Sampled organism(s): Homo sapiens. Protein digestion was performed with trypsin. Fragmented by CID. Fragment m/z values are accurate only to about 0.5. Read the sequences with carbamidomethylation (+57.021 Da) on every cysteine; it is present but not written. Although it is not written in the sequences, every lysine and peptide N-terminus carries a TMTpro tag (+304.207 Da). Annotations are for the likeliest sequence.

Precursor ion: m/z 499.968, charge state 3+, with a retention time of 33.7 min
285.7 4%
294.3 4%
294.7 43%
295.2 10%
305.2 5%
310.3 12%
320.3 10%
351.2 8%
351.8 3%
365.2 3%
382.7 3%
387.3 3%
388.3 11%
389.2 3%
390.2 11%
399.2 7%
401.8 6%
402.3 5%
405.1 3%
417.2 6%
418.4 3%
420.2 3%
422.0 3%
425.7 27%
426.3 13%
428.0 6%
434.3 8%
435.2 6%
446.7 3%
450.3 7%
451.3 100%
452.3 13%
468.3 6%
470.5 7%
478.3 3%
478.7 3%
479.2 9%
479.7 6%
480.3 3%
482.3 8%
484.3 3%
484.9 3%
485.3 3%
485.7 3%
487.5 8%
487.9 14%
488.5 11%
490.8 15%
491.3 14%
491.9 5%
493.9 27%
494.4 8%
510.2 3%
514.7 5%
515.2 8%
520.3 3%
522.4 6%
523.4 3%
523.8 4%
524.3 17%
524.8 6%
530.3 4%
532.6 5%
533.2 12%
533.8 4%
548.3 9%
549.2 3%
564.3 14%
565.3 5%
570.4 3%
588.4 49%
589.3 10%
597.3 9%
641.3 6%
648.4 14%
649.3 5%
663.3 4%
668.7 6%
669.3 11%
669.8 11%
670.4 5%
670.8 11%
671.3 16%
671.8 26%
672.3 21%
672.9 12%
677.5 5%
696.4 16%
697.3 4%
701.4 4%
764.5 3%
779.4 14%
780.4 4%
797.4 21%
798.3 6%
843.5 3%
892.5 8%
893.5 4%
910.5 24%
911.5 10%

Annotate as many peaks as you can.
m/z 451.3: y1
m/z 588.4: y2
m/z 294.7: y2^2+
m/z 701.4: y3
m/z 597.3: b2
m/z 696.4: b3
m/z 797.4: b4
m/z 910.5: b5
m/z 779.4: b4-18
m/z 390.2: b4-18^2+
m/z 515.2: b6-18^2+
m/z 452.3: y1 13C
m/z 589.3: y2 13C
m/z 697.3: b3 13C
m/z 780.4: b4-18 13C
m/z 798.3: b4 13C
m/z 911.5: b5 13C

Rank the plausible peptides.
EYVTLHK
Certainty: confident